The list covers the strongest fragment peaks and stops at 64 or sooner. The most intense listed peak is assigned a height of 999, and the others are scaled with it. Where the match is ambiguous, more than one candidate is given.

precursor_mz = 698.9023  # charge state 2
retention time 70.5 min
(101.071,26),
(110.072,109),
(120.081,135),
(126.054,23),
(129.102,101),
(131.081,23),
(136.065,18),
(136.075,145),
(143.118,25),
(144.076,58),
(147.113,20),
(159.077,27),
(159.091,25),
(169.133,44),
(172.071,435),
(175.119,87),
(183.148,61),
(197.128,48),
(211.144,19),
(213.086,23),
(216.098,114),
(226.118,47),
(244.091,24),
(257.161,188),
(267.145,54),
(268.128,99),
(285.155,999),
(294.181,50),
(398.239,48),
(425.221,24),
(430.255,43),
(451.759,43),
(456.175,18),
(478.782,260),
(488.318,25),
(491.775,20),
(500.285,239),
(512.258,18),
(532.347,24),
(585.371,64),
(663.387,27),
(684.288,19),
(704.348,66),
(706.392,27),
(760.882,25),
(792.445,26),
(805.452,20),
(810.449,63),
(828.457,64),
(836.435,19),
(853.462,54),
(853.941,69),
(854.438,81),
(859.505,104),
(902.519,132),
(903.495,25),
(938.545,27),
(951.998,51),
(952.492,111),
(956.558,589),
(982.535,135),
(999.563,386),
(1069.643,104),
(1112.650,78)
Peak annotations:
285.155,b3
172.071,b2
999.563,y9
500.285,y9²⁺
257.161,a3
982.535,y9-NH3
902.519,y8
129.102,y1-H2O
268.128,b3-NH3
1112.650,y10
183.148,int LP-CO
144.076,a2
267.145,b3-H2O
294.181,int PPV
197.128,int PV
398.239,b4
169.133,int PV-CO
451.759,y8²⁺
706.392,y6
488.318,y4
425.221,int PPVM
491.775,y9-NH3²⁺
805.452,y7
147.113,y1
211.144,int LP
Rank 1: NGILPPVMSGK[+43.0058]LK
Match probability: 85%
Other possibilities: something unlisted (prob. 15%)
Modifications: carbamylation on K11; Calculated monoisotopic mass: 1395.7908 Da; Mass error: -0.5 ppm; Explained intensity: 55%; Bonds covered: 8 of 12; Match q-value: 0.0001; From protein: GH16 domain-containing protein (DPMN_188878, A0A9D4DRI8); Residues: 240-252; Taxon: Dreissena polymorpha; Measured neutral mass: 1395.790 Da

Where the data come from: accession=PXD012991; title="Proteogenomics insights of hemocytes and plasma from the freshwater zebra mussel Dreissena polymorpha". The sample under study is from Dreissena polymorpha. The proteins underwent trypsin digestion. Run on Q Exactive.